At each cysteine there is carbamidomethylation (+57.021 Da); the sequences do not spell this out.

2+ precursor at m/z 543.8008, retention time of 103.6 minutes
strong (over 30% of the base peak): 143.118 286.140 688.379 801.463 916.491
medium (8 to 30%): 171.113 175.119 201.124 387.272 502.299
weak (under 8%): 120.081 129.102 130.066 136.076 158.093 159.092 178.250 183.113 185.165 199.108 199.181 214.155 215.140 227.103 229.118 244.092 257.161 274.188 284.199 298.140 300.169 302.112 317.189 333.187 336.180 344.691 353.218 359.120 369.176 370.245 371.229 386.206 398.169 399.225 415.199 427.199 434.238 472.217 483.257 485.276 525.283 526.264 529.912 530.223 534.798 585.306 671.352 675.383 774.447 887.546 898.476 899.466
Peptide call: GIDIWDIVR
Certainty: very high, 99%
Other candidates: none close
Mods: none; Calculated monoisotopic mass: 1085.5869 Da; Precursor error: +0.1 ppm; Explained intensity: 89%; Backbone bonds with an ion: 7 of 8; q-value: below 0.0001
Annotation: {"y1+": 175.119, "y2+": 274.188, "y3+": 387.272, "y4+": 502.299, "y5+": 688.379, "y5++": 344.691, "y6+": 801.463, "y7+": 916.491, "b2+": 171.113, "b3+": 286.140, "b4+": 399.225, "b5+": 585.306, "y1-NH3+": 158.093, "y2-NH3+": 257.161, "y3-NH3+": 370.245, "y4-NH3+": 485.276, "y5-NH3+": 671.352, "y5-NH3++": 336.180, "y7-H2O+": 898.476, "y7-NH3+": 899.466, "a2+": 143.118, "a4+": 371.229, "p-H2O++": 534.798, "ID-CO internal": 201.124, "ID internal": 229.118, "IW internal": 300.169, "WD internal": 302.112, "DIW internal": 415.199, "DIWD internal": 530.223, "imm(W)": 159.092}

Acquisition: The sample under study is from Moorella thermoacetica ATCC 39073. Sample details: strain: ATCC 39073. The digestion used trypsin. Fragmentation by HCD; spectra measured on Orbitrap Fusion Lumos.